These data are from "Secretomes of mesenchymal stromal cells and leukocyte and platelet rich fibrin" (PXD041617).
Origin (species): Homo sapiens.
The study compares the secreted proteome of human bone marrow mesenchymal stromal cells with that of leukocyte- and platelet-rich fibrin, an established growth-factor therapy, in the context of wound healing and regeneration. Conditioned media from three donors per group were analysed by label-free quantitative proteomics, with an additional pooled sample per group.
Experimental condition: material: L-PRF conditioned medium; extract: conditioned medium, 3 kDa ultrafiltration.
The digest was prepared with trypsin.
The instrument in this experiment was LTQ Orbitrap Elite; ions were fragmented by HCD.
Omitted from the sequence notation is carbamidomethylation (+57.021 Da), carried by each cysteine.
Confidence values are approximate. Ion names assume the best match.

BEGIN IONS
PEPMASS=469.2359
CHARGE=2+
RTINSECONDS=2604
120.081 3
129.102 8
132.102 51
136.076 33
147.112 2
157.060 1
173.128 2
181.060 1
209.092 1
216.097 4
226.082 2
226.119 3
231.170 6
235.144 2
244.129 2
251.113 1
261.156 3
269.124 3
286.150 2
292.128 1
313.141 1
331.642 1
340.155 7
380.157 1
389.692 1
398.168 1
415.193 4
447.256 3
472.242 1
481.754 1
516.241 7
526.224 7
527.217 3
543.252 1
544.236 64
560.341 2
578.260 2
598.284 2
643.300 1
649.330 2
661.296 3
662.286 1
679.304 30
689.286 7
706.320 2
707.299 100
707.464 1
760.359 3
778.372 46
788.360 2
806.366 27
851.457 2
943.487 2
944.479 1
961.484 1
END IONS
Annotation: 132.10 y1+, 231.17 y2+, 286.15 b2+, 415.19 b3+, 544.24 b4+, 707.30 b5+, 806.37 b6+, 269.12 b2-NH3+, 398.17 b3-NH3+, 526.22 b4-H2O+, 689.29 b5-H2O+, 788.36 b6-H2O+, 516.24 a4+, 679.30 a5+, 778.37 a6+, 578.26 REEY internal, 136.08 immonium Y
Best candidate: EREEYVL
ID confidence: 98%
Molecular formula: C41H64N10O15 | Explained intensity: 83% | Precursor neutral mass: 936.457 Da | Cleavage: one end was not made by the enzyme | Order not shown by the fragments: E1-R2